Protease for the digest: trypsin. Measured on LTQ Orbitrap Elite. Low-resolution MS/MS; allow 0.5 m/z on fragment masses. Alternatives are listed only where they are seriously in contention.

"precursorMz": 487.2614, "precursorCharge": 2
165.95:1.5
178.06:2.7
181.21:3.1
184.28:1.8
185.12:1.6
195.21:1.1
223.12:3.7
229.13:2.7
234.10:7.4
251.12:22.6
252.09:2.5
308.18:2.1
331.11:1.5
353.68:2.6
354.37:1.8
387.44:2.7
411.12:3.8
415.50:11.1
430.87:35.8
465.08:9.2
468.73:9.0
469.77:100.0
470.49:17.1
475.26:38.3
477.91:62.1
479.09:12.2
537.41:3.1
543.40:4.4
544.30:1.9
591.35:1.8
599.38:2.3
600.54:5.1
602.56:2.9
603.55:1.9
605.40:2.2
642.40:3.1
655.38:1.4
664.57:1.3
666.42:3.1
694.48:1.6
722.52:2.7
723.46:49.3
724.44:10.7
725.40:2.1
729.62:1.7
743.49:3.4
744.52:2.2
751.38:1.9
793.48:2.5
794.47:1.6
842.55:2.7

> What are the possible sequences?
LHGELQDR[Label:13C(6)]
Confidence: 99%
Alternative assignments: none

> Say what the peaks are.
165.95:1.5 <?>
178.06:2.7 <?>
181.21:3.1 <y(1)>
184.28:1.8 <?>
185.12:1.6 <?>
195.21:1.1 <?>
223.12:3.7 <?>
229.13:2.7 <?>
234.10:7.4 <?>
251.12:22.6 <b(2)>
252.09:2.5 <?>
308.18:2.1 <b(3)>
331.11:1.5 <?>
353.68:2.6 <?>
354.37:1.8 <?>
387.44:2.7 <?>
411.12:3.8 <?>
415.50:11.1 <?>
430.87:35.8 <y(7)^2>
465.08:9.2 <?>
468.73:9.0 <?>
469.77:100.0 <?>
470.49:17.1 <?>
475.26:38.3 <?>
477.91:62.1 <p-H2O^2>
479.09:12.2 <?>
537.41:3.1 <y(4)>
543.40:4.4 <?>
544.30:1.9 <?>
591.35:1.8 <?>
599.38:2.3 <?>
600.54:5.1 <?>
602.56:2.9 <?>
603.55:1.9 <?>
605.40:2.2 <?>
642.40:3.1 <?>
655.38:1.4 <?>
664.57:1.3 <?>
666.42:3.1 <y(5)>
694.48:1.6 <?>
722.52:2.7 <?>
723.46:49.3 <y(6)>
724.44:10.7 <y(6)+i>
725.40:2.1 <?>
729.62:1.7 <?>
743.49:3.4 <?>
744.52:2.2 <?>
751.38:1.9 <?>
793.48:2.5 <b(7)>
794.47:1.6 <b(7)+i>
842.55:2.7 <y(7)-H2O>

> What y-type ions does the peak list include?
y1, y4, y5, y6 and y7.

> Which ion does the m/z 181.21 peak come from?
The ion observed at m/z 181.21 is y(1). It represents the last residue (R), charge 1+.

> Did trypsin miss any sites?
The peptide contains none.

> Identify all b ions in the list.
b2, b3 and b7.